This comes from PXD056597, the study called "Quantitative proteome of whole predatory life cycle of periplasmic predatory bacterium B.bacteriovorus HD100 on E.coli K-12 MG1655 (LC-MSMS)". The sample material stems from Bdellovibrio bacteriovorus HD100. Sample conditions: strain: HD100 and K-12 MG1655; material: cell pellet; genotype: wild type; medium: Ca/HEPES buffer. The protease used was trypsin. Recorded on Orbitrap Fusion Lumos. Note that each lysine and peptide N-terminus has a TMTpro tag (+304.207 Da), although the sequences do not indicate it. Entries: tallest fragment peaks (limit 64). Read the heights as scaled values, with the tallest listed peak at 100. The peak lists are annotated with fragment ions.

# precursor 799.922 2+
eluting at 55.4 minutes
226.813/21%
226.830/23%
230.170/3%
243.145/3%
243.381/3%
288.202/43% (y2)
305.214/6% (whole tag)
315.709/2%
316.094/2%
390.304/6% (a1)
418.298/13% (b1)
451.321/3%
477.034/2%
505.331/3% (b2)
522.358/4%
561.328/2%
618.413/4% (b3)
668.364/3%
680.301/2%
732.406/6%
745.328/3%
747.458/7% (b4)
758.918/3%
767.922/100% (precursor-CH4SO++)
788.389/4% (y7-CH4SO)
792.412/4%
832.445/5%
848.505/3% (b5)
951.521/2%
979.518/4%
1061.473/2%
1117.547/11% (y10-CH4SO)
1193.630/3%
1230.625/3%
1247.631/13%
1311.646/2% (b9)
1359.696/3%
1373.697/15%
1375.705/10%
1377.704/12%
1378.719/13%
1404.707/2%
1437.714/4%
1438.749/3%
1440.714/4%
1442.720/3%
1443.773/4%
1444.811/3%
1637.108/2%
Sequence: ISIETSNM(+15.99)DIR
Posterior probability: 99%
Mods: oxidation on M8; Calculated monoisotopic mass: 1597.8306 Da; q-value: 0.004; Protein's organism: Bdellovibrio bacteriovorus